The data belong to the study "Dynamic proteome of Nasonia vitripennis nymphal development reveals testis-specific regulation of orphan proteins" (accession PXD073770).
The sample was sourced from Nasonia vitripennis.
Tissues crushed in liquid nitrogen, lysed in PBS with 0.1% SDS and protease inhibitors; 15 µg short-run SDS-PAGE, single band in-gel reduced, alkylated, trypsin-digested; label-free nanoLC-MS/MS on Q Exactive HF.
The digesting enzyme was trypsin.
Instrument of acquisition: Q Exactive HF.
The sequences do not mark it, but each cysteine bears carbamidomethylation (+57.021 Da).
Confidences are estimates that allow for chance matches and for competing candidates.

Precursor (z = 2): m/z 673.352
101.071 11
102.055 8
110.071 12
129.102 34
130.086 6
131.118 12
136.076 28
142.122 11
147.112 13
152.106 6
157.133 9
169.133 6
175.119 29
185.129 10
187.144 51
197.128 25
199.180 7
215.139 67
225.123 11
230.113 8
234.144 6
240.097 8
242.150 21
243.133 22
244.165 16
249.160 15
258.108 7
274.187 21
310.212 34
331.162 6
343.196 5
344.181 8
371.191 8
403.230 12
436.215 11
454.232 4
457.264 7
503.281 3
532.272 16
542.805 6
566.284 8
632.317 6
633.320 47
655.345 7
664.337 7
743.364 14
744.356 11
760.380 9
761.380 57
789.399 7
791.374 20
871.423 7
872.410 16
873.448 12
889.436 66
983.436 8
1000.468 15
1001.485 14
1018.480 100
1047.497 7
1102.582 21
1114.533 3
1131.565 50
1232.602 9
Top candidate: LTIEQQTEEVR (confidence 99%)
Molecular formula: C56H96N16O22
Monoisotopic mass: 1344.6885 Da
Matched intensity: 68%
Order taken from the database: none
Marked peaks: 175.119 y1 | 274.187 y2 | 403.230 y3 | 532.272 y4 | 633.320 y5 | 761.380 y6 | 889.436 y7 | 1018.480 y8 | 1131.565 y9 | 566.284 y9²⁺ | 1232.602 y10 | 215.139 b2 | 457.264 b4 | 743.364 y6-H2O | 744.356 y6-NH3 | 871.423 y7-H2O | 872.410 y7-NH3 | 436.215 y7-H2O²⁺ | 1000.468 y8-H2O | 1114.533 y9-NH3 | 197.128 b2-H2O | 310.212 b3-H2O | 187.144 a2 | 225.123 int. IE-H2O | 230.113 int. QT | 240.097 int. EQ-H2O | 243.133 int. IE | 258.108 int. EQ | 344.181 int. TIE | 371.191 int. IEQ | 101.071 imm. Q | 102.055 imm. E